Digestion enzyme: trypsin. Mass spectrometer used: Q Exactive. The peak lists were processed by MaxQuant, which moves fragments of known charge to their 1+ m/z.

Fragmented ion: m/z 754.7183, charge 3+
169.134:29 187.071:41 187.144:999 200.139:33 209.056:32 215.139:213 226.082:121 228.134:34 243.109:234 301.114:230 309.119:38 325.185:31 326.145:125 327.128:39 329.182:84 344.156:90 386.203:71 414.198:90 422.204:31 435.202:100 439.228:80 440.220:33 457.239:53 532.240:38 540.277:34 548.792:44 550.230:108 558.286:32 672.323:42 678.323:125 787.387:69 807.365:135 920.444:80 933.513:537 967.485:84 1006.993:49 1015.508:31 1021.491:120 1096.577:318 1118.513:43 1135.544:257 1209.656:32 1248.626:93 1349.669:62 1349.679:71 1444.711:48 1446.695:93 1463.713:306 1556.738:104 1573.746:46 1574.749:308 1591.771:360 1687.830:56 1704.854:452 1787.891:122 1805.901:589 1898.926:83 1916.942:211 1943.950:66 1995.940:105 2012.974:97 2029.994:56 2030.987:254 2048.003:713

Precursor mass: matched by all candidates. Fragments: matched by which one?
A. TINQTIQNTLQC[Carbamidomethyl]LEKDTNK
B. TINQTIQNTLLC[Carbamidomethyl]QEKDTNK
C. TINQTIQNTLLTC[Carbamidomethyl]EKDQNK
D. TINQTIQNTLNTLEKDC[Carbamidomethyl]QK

Chosen: D (TINQTIQNTLNTLEKDC[Carbamidomethyl]QK).

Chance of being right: 99%
Fragment ions: a2 187.14; int(IN-CO) 200.14; b2 215.14; int(IN) 228.13; int(NQ) 243.11; int(NQT-H2O) 326.15; b3 329.18; int(NQT) 344.16; y3 435.20; b4-H2O 439.23; b4 457.24; b5-H2O 540.28; y4 550.23; b5 558.29; y5 678.32; y13-H2O++ 787.39; y6 807.37; y7 920.44; y16++ 967.49; y17-H2O++ 1015.51; y8 1021.49; y9-NH3 1118.51; y9 1135.54; y10 1248.63; y11 1349.67; y12-NH3 1446.70; y12 1463.71; y13-NH3 1574.75; y13 1591.77; y14-NH3 1687.83; y14 1704.85; y15-H2O 1787.89; y15 1805.90; y16-NH3 1916.94; y17-H2O 2029.99; y17-NH3 2030.99; y17 2048.00